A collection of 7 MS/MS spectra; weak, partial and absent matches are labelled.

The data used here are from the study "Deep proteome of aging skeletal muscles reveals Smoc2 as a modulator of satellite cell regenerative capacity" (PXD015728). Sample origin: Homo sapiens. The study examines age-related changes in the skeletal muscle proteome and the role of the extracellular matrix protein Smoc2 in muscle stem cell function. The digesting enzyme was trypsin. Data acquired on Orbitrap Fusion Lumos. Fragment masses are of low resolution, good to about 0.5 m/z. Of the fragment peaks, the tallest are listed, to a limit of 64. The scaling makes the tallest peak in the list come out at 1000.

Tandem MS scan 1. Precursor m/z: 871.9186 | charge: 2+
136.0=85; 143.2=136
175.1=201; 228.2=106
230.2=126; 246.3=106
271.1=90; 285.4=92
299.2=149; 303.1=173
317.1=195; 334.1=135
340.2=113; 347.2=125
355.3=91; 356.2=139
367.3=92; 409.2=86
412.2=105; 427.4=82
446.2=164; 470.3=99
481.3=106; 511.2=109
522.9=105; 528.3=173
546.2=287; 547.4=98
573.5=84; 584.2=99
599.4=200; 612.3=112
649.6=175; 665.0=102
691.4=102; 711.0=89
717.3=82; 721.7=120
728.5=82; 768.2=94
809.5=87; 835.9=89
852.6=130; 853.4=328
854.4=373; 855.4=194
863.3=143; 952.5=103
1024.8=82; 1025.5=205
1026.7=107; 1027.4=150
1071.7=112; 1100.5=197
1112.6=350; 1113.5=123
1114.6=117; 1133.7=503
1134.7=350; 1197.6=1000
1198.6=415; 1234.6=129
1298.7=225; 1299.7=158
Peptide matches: {"AASSQTPTM[Oxidation]CTTTVTVK": 0.99}
Mass error: +0.0 ppm
Bonds covered: 10 of 16
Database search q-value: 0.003
Taxon: Homo sapiens
Order taken from the database: T8-M9, C10-T13, V16-K17
Peak annotations:
136.0=85 ?; 143.2=136 b2
175.1=201 ?; 228.2=106 y2-H2O
230.2=126 b3; 246.3=106 y2
271.1=90 ?; 285.4=92 ?
299.2=149 b4-H2O; 303.1=173 ?
317.1=195 b4; 334.1=135 ?
340.2=113 ?; 347.2=125 y3
355.3=91 ?; 356.2=139 ?
367.3=92 ?; 409.2=86 ?
412.2=105 ?; 427.4=82 ?
446.2=164 y4; 470.3=99 ?
481.3=106 ?; 511.2=109 ?
522.9=105 ?; 528.3=173 b6-H2O
546.2=287 b6; 547.4=98 ?
573.5=84 ?; 584.2=99 ?
599.4=200 y11++; 612.3=112 ?
649.6=175 ?; 665.0=102 ?
691.4=102 ?; 711.0=89 ?
717.3=82 ?; 721.7=120 ?
728.5=82 ?; 768.2=94 ?
809.5=87 ?; 835.9=89 ?
852.6=130 y8; 853.4=328 ?
854.4=373 ?; 855.4=194 ?
863.3=143 ?; 952.5=103 ?
1024.8=82 ?; 1025.5=205 ?
1026.7=107 ?; 1027.4=150 ?
1071.7=112 ?; 1100.5=197 y10
1112.6=350 ?; 1113.5=123 ?
1114.6=117 ?; 1133.7=503 ?
1134.7=350 ?; 1197.6=1000 y11
1198.6=415 y11 M+1; 1234.6=129 ?
1298.7=225 y12; 1299.7=158 y12 M+1

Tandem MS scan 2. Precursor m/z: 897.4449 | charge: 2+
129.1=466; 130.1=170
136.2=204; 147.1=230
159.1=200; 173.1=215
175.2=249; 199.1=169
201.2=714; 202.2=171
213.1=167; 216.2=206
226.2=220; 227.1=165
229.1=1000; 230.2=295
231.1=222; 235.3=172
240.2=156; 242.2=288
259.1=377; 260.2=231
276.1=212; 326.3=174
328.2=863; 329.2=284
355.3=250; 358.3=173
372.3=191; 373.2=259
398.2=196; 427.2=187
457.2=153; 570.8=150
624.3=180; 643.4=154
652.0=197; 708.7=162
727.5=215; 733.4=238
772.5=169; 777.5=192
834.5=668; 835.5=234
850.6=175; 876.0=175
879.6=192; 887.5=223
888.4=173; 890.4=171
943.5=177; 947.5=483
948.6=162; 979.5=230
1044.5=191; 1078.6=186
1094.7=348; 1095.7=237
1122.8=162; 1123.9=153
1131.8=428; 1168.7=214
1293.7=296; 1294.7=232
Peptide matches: {"EELQ[Deamidated]SQVELLNSFEK": 0.40, "EELQSQ[Deamidated]VELLNSFEK": 0.25}
Same sequence; the site is what is uncertain.
Peak annotations, assuming the first:
129.1=466 y1-H2O; 130.1=170 ?
136.2=204 ?; 147.1=230 y1
159.1=200 ?; 173.1=215 ?
175.2=249 ?; 199.1=169 ?
201.2=714 ?; 202.2=171 ?
213.1=167 ?; 216.2=206 ?
226.2=220 ?; 227.1=165 ?
229.1=1000 ?; 230.2=295 ?
231.1=222 ?; 235.3=172 ?
240.2=156 ?; 242.2=288 ?
259.1=377 b2; 260.2=231 ?
276.1=212 y2; 326.3=174 ?
328.2=863 ?; 329.2=284 ?
355.3=250 ?; 358.3=173 ?
372.3=191 b3; 373.2=259 ?
398.2=196 ?; 427.2=187 ?
457.2=153 ?; 570.8=150 ?
624.3=180 y5; 643.4=154 ?
652.0=197 ?; 708.7=162 ?
727.5=215 ?; 733.4=238 ?
772.5=169 ?; 777.5=192 ?
834.5=668 ?; 835.5=234 ?
850.6=175 y7; 876.0=175 ?
879.6=192 ?; 887.5=223 ?
888.4=173 ?; 890.4=171 ?
943.5=177 ?; 947.5=483 ?
948.6=162 ?; 979.5=230 y8
1044.5=191 ?; 1078.6=186 y9
1094.7=348 ?; 1095.7=237 ?
1122.8=162 ?; 1123.9=153 ?
1131.8=428 ?; 1168.7=214 ?
1293.7=296 y11; 1294.7=232 y11 M+1

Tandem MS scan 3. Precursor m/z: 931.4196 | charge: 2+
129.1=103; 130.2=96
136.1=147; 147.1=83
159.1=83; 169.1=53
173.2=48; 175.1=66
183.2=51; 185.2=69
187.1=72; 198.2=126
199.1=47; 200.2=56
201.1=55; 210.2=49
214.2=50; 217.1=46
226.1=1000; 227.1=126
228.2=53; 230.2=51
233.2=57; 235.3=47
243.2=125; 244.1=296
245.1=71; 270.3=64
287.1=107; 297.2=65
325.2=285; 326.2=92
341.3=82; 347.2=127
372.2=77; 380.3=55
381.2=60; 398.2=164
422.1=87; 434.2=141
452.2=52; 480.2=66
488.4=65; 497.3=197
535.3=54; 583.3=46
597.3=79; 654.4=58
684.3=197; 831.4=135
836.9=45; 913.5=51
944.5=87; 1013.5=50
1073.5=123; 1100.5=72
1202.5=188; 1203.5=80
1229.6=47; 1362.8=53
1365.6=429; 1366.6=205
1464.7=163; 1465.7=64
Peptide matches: {"GDPQVYEELFSYSCPK": 0.99}
Mass error: +0.3 ppm
Bonds covered: 13 of 15
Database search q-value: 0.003
Taxon: Homo sapiens
Order taken from the database: G1-D2, P3-Q4
Peak annotations:
129.1=103 y1-H2O; 130.2=96 ?
136.1=147 Imm-Y; 147.1=83 y1
159.1=83 ?; 169.1=53 ?
173.2=48 b2; 175.1=66 ?
183.2=51 ?; 185.2=69 ?
187.1=72 ?; 198.2=126 ?
199.1=47 ?; 200.2=56 ?
201.1=55 ?; 210.2=49 ?
214.2=50 ?; 217.1=46 ?
226.1=1000 y2-H2O; 227.1=126 ?
228.2=53 ?; 230.2=51 ?
233.2=57 ?; 235.3=47 ?
243.2=125 ?; 244.1=296 y2
245.1=71 ?; 270.3=64 ?
287.1=107 ?; 297.2=65 ?
325.2=285 ?; 326.2=92 ?
341.3=82 ?; 347.2=127 y3
372.2=77 ?; 380.3=55 b4-H2O
381.2=60 b4-NH3; 398.2=164 b4
422.1=87 ?; 434.2=141 y4
452.2=52 ?; 480.2=66 b5-NH3
488.4=65 ?; 497.3=197 b5
535.3=54 ?; 583.3=46 ?
597.3=79 y5; 654.4=58 ?
684.3=197 y6; 831.4=135 y7
836.9=45 ?; 913.5=51 ?
944.5=87 y8; 1013.5=50 b9-H2O
1073.5=123 y9; 1100.5=72 ?
1202.5=188 y10; 1203.5=80 y10 M+1
1229.6=47 ?; 1362.8=53 ?
1365.6=429 y11; 1366.6=205 y11 M+1
1464.7=163 y12; 1465.7=64 y12 M+1

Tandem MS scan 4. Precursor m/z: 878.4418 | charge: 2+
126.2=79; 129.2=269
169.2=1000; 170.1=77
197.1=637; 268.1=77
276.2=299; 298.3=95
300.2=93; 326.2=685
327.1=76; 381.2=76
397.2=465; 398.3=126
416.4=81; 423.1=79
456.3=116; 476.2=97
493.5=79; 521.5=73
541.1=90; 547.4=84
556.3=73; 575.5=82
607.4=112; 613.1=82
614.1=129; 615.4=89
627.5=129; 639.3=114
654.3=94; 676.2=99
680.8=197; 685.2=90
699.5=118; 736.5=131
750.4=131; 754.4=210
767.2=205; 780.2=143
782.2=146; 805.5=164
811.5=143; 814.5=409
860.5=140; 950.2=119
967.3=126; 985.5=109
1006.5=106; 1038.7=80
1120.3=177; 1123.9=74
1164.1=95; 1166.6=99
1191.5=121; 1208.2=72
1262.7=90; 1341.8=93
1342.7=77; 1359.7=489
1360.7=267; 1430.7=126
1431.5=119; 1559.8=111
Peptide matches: {"PVEAPAANSDQTVTVKE": 0.99}
Mass error: +0.2 ppm
Bonds covered: 7 of 16
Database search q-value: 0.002
Taxon: Homo sapiens
Order taken from the database: P1-V2, A7-N8, S9-V15, K16-E17
Peak annotations:
126.2=79 ?; 129.2=269 ?
169.2=1000 a2; 170.1=77 ?
197.1=637 b2; 268.1=77 ?
276.2=299 y2; 298.3=95 a3
300.2=93 ?; 326.2=685 b3
327.1=76 ?; 381.2=76 ?
397.2=465 b4; 398.3=126 b4 M+1
416.4=81 ?; 423.1=79 ?
456.3=116 ?; 476.2=97 b5-H2O or y4
493.5=79 ?; 521.5=73 ?
541.1=90 ?; 547.4=84 b6-H2O
556.3=73 ?; 575.5=82 ?
607.4=112 ?; 613.1=82 ?
614.1=129 ?; 615.4=89 ?
627.5=129 ?; 639.3=114 ?
654.3=94 ?; 676.2=99 ?
680.8=197 ?; 685.2=90 ?
699.5=118 ?; 736.5=131 ?
750.4=131 b8; 754.4=210 ?
767.2=205 ?; 780.2=143 ?
782.2=146 ?; 805.5=164 ?
811.5=143 ?; 814.5=409 ?
860.5=140 ?; 950.2=119 ?
967.3=126 ?; 985.5=109 ?
1006.5=106 y9; 1038.7=80 ?
1120.3=177 ?; 1123.9=74 ?
1164.1=95 ?; 1166.6=99 ?
1191.5=121 y11; 1208.2=72 ?
1262.7=90 y12; 1341.8=93 ?
1342.7=77 ?; 1359.7=489 y13
1360.7=267 y13 M+1; 1430.7=126 y14
1431.5=119 y14 M+1; 1559.8=111 y15

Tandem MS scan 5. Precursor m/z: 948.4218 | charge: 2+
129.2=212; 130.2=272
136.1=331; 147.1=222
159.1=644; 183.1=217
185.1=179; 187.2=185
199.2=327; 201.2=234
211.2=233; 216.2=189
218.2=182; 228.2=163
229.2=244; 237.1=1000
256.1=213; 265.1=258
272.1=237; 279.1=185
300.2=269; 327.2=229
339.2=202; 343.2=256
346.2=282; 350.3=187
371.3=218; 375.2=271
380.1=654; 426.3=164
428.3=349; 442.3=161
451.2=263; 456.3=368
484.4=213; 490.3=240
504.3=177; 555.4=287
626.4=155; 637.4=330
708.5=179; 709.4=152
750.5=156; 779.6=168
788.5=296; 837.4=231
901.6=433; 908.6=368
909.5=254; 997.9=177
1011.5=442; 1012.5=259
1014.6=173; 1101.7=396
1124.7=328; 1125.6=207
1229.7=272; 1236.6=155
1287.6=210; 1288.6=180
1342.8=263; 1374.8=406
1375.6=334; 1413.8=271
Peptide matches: {"TYDAASYICEAAFDEVK": 0.99}
Mass error: -0.2 ppm
Bonds covered: 14 of 16
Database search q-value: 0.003
Taxon: Homo sapiens
Order taken from the database: T1-Y2, E15-V16
Peak annotations:
129.2=212 y1-H2O; 130.2=272 y1-NH3
136.1=331 Imm-Y; 147.1=222 y1
159.1=644 ?; 183.1=217 ?
185.1=179 ?; 187.2=185 ?
199.2=327 ?; 201.2=234 ?
211.2=233 ?; 216.2=189 ?
218.2=182 ?; 228.2=163 y2-H2O
229.2=244 y2-NH3; 237.1=1000 a2
256.1=213 ?; 265.1=258 b2
272.1=237 ?; 279.1=185 ?
300.2=269 ?; 327.2=229 ?
339.2=202 ?; 343.2=256 ?
346.2=282 ?; 350.3=187 ?
371.3=218 ?; 375.2=271 y3
380.1=654 b3; 426.3=164 ?
428.3=349 ?; 442.3=161 ?
451.2=263 b4; 456.3=368 ?
484.4=213 ?; 490.3=240 y4
504.3=177 b5-H2O; 555.4=287 ?
626.4=155 ?; 637.4=330 y5
708.5=179 y6; 709.4=152 ?
750.5=156 ?; 779.6=168 y7
788.5=296 ?; 837.4=231 ?
901.6=433 ?; 908.6=368 y8
909.5=254 y8 M+1; 997.9=177 ?
1011.5=442 y9; 1012.5=259 y9 M+1
1014.6=173 ?; 1101.7=396 ?
1124.7=328 y10; 1125.6=207 y10 M+1
1229.7=272 ?; 1236.6=155 ?
1287.6=210 y11; 1288.6=180 y11 M+1
1342.8=263 ?; 1374.8=406 y12
1375.6=334 y12 M+1; 1413.8=271 ?

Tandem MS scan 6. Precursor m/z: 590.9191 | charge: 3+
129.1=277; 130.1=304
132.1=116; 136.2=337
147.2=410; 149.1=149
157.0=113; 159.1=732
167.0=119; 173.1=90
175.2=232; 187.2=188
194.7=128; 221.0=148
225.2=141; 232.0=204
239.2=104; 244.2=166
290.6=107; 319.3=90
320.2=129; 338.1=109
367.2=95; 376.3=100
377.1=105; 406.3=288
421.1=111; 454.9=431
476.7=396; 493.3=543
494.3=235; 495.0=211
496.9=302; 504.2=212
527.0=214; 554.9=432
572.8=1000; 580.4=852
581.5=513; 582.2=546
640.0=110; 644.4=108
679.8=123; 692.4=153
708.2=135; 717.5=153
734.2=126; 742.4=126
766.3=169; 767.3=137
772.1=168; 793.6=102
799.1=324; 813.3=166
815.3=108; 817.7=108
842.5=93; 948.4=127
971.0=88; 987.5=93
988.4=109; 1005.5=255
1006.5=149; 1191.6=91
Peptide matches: {"SSYGQHGSGSGWSSSSGR": 0.99}
Mass error: +0.1 ppm
Bonds covered: 8 of 17
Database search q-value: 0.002
Taxon: Homo sapiens
Cleavage: one end was not made by the enzyme
Order taken from the database: S2-Y3, G4-S10, S16-R18
Peak annotations:
129.1=277 ?; 130.1=304 ?
132.1=116 ?; 136.2=337 Imm-Y
147.2=410 a2; 149.1=149 ?
157.0=113 ?; 159.1=732 Imm-W
167.0=119 ?; 173.1=90 ?
175.2=232 y1 or b2; 187.2=188 ?
194.7=128 ?; 221.0=148 ?
225.2=141 ?; 232.0=204 ?
239.2=104 ?; 244.2=166 ?
290.6=107 ?; 319.3=90 y3
320.2=129 b3-H2O; 338.1=109 b3
367.2=95 a4; 376.3=100 ?
377.1=105 b4-H2O; 406.3=288 y4
421.1=111 ?; 454.9=431 ?
476.7=396 ?; 493.3=543 y5
494.3=235 y5 M+1; 495.0=211 ?
496.9=302 ?; 504.2=212 ?
527.0=214 ?; 554.9=432 ?
572.8=1000 ?; 580.4=852 y6
581.5=513 ?; 582.2=546 ?
640.0=110 b13++; 644.4=108 ?
679.8=123 ?; 692.4=153 ?
708.2=135 ?; 717.5=153 y15++ or b7
734.2=126 ?; 742.4=126 ?
766.3=169 ?; 767.3=137 ?
772.1=168 ?; 793.6=102 ?
799.1=324 y16++ or b17++; 813.3=166 ?
815.3=108 ?; 817.7=108 ?
842.5=93 y17++; 948.4=127 b10
971.0=88 ?; 987.5=93 b11-H2O
988.4=109 ?; 1005.5=255 b11
1006.5=149 b11 M+1; 1191.6=91 b12

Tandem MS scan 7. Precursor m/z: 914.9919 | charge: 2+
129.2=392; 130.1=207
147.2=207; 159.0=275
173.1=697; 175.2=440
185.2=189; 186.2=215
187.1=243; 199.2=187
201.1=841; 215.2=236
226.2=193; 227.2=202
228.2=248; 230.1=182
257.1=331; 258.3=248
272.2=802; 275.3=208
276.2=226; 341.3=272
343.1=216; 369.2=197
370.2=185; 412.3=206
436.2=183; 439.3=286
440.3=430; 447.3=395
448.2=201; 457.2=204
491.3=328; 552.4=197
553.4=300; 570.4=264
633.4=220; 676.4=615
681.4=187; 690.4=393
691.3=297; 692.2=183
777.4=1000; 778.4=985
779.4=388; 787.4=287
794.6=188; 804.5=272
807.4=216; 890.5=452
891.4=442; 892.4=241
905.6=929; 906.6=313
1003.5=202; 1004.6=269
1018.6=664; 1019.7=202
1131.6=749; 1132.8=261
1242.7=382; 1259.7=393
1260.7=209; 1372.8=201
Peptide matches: {"SLAANLQLLTQGQSEQK": 0.99}
Mass error: +0.1 ppm
Bonds covered: 13 of 16
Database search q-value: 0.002
Taxon: Homo sapiens
Order taken from the database: S1-L2, G12-Q13, S14-E15
Peak annotations:
129.2=392 ?; 130.1=207 ?
147.2=207 y1; 159.0=275 ?
173.1=697 a2; 175.2=440 ?
185.2=189 ?; 186.2=215 ?
187.1=243 ?; 199.2=187 ?
201.1=841 b2; 215.2=236 ?
226.2=193 ?; 227.2=202 ?
228.2=248 ?; 230.1=182 ?
257.1=331 y2-H2O; 258.3=248 ?
272.2=802 b3; 275.3=208 y2
276.2=226 ?; 341.3=272 ?
343.1=216 b4; 369.2=197 ?
370.2=185 ?; 412.3=206 ?
436.2=183 ?; 439.3=286 b5-H2O
440.3=430 b5-NH3; 447.3=395 ?
448.2=201 ?; 457.2=204 b5
491.3=328 y4; 552.4=197 b6-H2O
553.4=300 b6-NH3; 570.4=264 b6
633.4=220 ?; 676.4=615 y6
681.4=187 b7-NH3; 690.4=393 ?
691.3=297 ?; 692.2=183 ?
777.4=1000 ?; 778.4=985 ?
779.4=388 ?; 787.4=287 y7-NH3
794.6=188 ?; 804.5=272 y7
807.4=216 ?; 890.5=452 ?
891.4=442 ?; 892.4=241 ?
905.6=929 y8; 906.6=313 ?
1003.5=202 ?; 1004.6=269 ?
1018.6=664 y9; 1019.7=202 y9 M+1
1131.6=749 y10; 1132.8=261 y10 M+1
1242.7=382 ?; 1259.7=393 y11
1260.7=209 y11 M+1; 1372.8=201 y12